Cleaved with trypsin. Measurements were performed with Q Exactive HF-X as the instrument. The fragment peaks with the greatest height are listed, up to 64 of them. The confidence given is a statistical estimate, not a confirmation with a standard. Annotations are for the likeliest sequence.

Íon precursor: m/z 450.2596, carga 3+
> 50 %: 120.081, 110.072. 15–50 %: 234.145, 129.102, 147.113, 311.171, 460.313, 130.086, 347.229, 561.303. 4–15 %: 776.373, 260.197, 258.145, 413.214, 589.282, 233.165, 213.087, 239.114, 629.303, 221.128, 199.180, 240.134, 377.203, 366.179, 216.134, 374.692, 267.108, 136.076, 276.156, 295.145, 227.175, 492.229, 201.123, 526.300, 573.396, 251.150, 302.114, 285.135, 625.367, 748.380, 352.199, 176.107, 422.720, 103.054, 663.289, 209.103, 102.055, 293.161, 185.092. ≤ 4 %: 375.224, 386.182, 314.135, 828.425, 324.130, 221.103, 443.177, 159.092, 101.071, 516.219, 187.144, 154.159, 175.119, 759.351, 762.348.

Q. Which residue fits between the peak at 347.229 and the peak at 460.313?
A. They sit 113.084 apart, and that matches leucine or isoleucine (L/I) (residue mass 113.084).

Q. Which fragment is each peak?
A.
147.113  y1 +K
234.145  y2 +S
347.229  y3 +L
460.313  y4 +I
573.396  y5 +L
352.199  b3 +ITH
629.303  b5 +YN
776.373  b6 +F
129.102  y1-H2O
130.086  y1-NH3
216.134  y2-H2O
759.351  b6-NH3
187.144  a2
748.380  a6
199.180  LI-CO internal
201.123  LS internal
221.103  TH-H2O internal
227.175  LI internal
239.114  TH internal
516.219  THYN internal
110.072  imm H
120.081  imm F
136.076  imm Y

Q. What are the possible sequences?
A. ITHYNFLILSK (99%)

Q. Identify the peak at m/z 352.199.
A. For m/z 352.199, the assignment is b3: the first 3 residues (ITH), charge 1+.

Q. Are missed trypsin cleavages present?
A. There are none.

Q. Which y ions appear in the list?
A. y1, y2, y3, y4 and y5.